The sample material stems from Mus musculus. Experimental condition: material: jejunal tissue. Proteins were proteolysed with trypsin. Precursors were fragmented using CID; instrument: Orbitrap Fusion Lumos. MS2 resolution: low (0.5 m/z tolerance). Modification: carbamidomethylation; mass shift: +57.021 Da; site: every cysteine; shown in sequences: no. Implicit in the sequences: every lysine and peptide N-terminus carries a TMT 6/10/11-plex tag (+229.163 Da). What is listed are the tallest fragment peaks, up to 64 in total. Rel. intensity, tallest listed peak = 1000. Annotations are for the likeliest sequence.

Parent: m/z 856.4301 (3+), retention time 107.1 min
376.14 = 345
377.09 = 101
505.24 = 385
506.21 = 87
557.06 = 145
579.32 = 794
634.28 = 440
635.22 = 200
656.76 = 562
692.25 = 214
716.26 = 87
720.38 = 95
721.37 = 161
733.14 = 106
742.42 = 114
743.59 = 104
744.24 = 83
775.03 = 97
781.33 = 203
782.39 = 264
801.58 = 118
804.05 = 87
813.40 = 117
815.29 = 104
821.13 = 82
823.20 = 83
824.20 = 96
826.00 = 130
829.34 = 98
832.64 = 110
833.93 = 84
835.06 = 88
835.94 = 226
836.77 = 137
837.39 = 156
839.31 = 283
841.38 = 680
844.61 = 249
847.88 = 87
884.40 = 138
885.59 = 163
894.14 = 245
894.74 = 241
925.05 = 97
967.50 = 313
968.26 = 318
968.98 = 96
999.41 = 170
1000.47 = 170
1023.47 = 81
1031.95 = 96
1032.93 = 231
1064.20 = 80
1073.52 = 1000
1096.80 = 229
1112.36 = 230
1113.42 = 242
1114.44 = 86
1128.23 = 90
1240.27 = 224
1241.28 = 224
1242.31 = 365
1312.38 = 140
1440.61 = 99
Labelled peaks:
376.14  y1 +K
505.24  y2 +E
634.28  y3 +E
781.33  y4 +F
1113.42  y18(2+)
742.42  b5
813.40  b6 +A
884.40  b7 +A
999.41  b8 +D
557.06  b9(2+) +L
656.76  b11(2+) +QA
1440.61  b12 +E
894.14  b15(2+) +CDA
1031.95  b17(2+) +FE
967.50  b16(2+) or y6
377.09  y1 isotope
506.21  y2 isotope
635.22  y3 isotope
Top hit: ILDGNAADLQAECDAFEEK
Confidence in the match: near certain, 99%
Elemental formula: C104[13C]8H177N25[15N]2O39S; Monoisotopic mass: 2566.2627 Da; Backbone bonds with an ion: 12 of 18; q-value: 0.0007; Cleavage: one end was not made by the enzyme; Order not fixed by the main ion series: L2-N5, Q10-A11, C13-A15